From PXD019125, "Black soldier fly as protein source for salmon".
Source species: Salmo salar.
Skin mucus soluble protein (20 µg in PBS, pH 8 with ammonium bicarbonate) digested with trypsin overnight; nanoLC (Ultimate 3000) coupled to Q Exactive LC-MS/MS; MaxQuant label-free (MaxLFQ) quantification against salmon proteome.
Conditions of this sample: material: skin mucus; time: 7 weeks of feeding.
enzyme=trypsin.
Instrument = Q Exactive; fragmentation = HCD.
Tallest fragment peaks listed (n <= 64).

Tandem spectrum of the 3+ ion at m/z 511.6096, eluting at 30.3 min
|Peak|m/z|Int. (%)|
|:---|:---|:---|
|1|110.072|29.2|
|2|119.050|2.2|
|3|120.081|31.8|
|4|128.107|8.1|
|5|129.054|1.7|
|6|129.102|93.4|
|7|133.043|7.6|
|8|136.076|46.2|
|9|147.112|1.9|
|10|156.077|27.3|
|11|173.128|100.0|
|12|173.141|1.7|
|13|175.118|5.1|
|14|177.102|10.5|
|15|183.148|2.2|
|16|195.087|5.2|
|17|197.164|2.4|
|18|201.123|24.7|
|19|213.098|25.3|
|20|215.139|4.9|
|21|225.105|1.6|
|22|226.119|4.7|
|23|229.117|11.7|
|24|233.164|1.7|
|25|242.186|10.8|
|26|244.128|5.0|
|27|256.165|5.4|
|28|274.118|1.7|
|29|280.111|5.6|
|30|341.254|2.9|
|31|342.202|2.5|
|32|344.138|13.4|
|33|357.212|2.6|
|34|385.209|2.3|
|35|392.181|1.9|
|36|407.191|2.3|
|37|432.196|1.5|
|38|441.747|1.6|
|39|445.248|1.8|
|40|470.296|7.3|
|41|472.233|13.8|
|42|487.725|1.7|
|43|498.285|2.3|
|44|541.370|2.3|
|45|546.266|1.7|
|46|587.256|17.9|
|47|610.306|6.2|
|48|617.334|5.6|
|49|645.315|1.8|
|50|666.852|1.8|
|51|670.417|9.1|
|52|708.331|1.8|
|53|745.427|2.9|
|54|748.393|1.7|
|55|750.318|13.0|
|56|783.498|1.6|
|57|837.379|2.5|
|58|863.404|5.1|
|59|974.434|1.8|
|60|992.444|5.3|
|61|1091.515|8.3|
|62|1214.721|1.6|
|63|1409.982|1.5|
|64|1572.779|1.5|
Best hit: SIIKVELYDKMGH, 99%
PTMs: none
Chemical formula: C69H113N17O20S
Intensity explained: 64%
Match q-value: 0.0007
Protein match: Bryoporin isoform X1 (LOC106607309, A0A1S3S5K1)
Protein's organism: Salmo salar
Observed mass: 1531.807 Da
Stretches of unproven order: S1-I2
Assignments: [(110.072, "imm. H"), (136.076, "imm. Y"), (156.077, "y1"), (173.128, "a2"), (195.087, "y2-H2O"), (201.123, "b2"), (213.098, "y2"), (229.117, "internal-VE"), (242.186, "internal-IK"), (244.128, "internal-DK"), (341.254, "internal-IKV"), (342.202, "internal-VEL"), (344.138, "y3"), (357.212, "internal-KVE"), (392.181, "internal-LYD"), (407.191, "internal-YDK"), (470.296, "internal-IKVE"), (472.233, "y4"), (487.725, "y8-H2O++"), (541.370, "b5"), (546.266, "y9++"), (587.256, "y5"), (610.306, "y10++"), (666.852, "y11++"), (670.417, "b6"), (750.318, "y6"), (783.498, "b7"), (863.404, "y7"), (974.434, "y8-H2O"), (992.444, "y8"), (1091.515, "y9")]